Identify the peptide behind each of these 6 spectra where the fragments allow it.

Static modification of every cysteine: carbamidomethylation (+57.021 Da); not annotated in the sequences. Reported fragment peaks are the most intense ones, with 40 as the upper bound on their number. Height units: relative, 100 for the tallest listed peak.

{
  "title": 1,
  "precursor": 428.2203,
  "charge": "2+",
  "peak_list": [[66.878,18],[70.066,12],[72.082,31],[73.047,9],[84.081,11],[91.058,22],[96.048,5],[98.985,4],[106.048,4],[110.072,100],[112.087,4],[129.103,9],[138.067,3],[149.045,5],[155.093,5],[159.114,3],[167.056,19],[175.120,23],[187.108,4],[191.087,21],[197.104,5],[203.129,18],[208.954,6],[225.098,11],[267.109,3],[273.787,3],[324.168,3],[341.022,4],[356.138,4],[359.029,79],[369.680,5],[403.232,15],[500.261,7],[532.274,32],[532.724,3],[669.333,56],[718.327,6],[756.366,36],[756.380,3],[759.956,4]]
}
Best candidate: VSHEVER 0.80
Peak assignments:
110.072: imm. H
669.333: y5
756.366: y6
532.274: y4
72.082: imm. V
175.120: y1
403.232: y3
225.098: internal SH
369.680: y6-18^2
197.104: internal SH-28
187.108: b2
112.087: imm. R-17
267.109: internal HE
159.114: a2
324.168: b3

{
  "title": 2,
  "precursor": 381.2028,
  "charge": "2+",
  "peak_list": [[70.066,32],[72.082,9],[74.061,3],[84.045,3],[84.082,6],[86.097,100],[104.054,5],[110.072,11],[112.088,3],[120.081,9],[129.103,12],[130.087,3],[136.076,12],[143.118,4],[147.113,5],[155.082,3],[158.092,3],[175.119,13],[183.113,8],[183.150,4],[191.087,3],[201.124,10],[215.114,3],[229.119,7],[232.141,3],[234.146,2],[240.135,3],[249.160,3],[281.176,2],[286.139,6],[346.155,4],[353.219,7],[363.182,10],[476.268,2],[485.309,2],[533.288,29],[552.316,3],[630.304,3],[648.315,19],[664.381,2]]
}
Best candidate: LDGLMGR 0.98
Elemental formula: C31H56N10O10S | Calculated mass: 760.3902 Da | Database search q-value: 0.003
Peak assignments:
86.097: imm. L/I
533.288: y5
648.315: y6
175.119: y1
363.182: y3
201.124: a2
229.119: b2
286.139: b3
104.054: imm. M
346.155: y3-17
630.304: y6-18
158.092: y1-17
232.141: y2
112.088: imm. R-17
215.114: y2-17
476.268: y4

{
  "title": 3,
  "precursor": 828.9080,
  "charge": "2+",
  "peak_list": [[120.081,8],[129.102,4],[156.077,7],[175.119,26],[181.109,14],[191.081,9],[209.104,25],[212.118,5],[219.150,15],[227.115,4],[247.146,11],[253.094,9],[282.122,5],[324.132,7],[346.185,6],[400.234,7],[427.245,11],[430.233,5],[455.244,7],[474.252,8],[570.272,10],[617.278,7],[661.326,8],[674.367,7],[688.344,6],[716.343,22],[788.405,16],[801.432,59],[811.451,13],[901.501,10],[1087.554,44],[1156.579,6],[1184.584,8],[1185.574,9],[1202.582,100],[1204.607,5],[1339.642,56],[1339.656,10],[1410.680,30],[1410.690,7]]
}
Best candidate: none found

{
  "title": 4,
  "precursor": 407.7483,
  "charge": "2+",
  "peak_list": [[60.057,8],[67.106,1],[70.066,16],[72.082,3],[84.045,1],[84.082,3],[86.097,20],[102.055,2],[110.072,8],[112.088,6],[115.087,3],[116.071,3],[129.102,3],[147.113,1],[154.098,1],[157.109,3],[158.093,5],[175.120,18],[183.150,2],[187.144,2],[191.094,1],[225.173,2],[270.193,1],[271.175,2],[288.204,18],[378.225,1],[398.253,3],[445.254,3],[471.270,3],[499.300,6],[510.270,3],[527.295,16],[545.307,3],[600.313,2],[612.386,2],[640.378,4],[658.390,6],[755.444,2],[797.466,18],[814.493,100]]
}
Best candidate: RLGAELR 0.85
Elemental formula: C34H63N13O10 | Calculated mass: 813.4821 Da | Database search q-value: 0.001
Peak assignments:
814.493: prec
86.097: imm. L/I
175.120: y1
288.204: y2
527.295: b5
112.088: imm. R-17
499.300: a5
658.390: y6
158.093: y1-17
640.378: b6
510.270: b5-17
157.109: y1-18
398.253: b4
545.307: y5
612.386: a6
271.175: y2-17
102.055: imm. E
84.045: imm. E-18
270.193: b2

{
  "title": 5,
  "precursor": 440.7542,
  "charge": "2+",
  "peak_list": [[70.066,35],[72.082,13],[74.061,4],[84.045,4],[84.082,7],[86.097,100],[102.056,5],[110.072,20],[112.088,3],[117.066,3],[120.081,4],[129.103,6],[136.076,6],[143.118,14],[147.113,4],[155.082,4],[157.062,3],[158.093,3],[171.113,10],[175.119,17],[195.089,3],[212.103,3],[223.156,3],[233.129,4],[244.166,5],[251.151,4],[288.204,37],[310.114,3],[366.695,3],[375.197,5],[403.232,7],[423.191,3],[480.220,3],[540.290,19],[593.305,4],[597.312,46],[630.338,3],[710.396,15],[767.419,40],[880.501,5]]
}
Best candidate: LGLGHDLR 0.99
Elemental formula: C38H65N13O11 | Calculated mass: 879.4926 Da | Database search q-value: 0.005
Peak assignments:
86.097: imm. L/I
597.312: y5
767.419: y7
288.204: y2
110.072: imm. H
540.290: y4
175.119: y1
710.396: y6
143.118: a2
171.113: b2
403.232: y3
880.501: prec
593.305: b6
195.089: internal GH
310.114: internal GHD
158.093: y1-17
112.088: imm. R-17

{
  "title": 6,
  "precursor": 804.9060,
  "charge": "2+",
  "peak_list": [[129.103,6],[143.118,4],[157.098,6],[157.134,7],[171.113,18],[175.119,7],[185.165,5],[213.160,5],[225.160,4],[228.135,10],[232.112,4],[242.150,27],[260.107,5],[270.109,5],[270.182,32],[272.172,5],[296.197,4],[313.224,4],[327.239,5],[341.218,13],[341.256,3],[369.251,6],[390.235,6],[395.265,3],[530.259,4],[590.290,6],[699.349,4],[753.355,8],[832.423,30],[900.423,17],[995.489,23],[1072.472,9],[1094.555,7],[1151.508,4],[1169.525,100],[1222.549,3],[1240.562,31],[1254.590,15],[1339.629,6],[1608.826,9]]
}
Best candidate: VAAICVYPDMVATAK 0.95
Elemental formula: C71H117N17O21S2 | Calculated mass: 1607.8051 Da | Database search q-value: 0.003
Peak assignments:
832.423: y8
242.150: b3
995.489: y9
171.113: b2
1254.590: y11
1608.826: prec
1094.555: y10
129.103: y1-18
390.235: y4
143.118: a2
Another precursor seems to contribute: GVLVAPGDFYGTAGER, 2+, precursor 804.90. Ions: b2 157.098, y1 175.119, b3 270.182, b4 369.251, y6 590.290, y7 753.355, y8 900.423, y10 1072.472, y11 1169.525, y12 1240.562, y13 1339.629

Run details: The sample is from Streptomyces rimosus subsp. rimosus. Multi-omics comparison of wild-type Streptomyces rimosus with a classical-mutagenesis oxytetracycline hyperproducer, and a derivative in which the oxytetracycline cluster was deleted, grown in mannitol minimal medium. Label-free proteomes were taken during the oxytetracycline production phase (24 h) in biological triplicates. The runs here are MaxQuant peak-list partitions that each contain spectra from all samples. The digestion used trypsin. Instrument of acquisition: Q Exactive HF. Processing: isotope clusters collapsed and converted to charge 1; other peaks left as measured.